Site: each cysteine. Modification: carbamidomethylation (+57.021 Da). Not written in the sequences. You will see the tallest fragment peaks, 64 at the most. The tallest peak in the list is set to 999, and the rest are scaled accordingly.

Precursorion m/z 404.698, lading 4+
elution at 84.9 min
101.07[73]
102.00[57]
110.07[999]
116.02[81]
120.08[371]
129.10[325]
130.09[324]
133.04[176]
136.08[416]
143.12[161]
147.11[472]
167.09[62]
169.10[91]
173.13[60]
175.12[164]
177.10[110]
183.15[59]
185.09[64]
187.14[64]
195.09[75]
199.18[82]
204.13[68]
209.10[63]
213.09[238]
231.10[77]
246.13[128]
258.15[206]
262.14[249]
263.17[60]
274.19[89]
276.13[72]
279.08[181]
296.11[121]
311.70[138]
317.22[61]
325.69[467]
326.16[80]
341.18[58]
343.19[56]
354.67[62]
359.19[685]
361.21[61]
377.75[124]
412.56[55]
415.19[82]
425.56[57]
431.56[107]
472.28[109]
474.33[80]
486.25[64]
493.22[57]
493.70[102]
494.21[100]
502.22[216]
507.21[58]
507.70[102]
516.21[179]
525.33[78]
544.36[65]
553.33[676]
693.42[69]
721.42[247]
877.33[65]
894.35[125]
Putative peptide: CYGHTQFHLIPDK
Match probability: 0.75
Not ruled out: CYGHTQFHLLPDK [0.25]
These differ only by I and L, which have the same mass.
Observed mass: 1614.763 Da
Peaks accounted for for the leading candidate: 101.07 imm(Q) | 110.07 imm(H) | 120.08 imm(F) | 129.10 y1-H2O | 130.09 y1-NH3 | 133.04 a1 | 136.08 imm(Y) | 147.11 y1 | 167.09 GH-CO internal | 185.09 PD-CO internal | 195.09 GH internal | 213.09 PD internal | 262.14 y2 | 276.13 QF internal | 296.11 a2 | 341.18 y3-H2O | 359.19 y3 | 412.56 y10+++ | 431.56 y11+++ | 472.28 y4 | 507.21 b8-H2O++ | 507.70 b8-NH3++ | 516.21 b8++ | 877.33 b7-NH3 | 894.35 b7

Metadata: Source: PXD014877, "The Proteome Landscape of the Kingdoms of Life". Sample conditions: organism: Gallus gallus; fraction: high-pH fraction 7. Cleaved with trypsin. Measured on Q Exactive (HCD).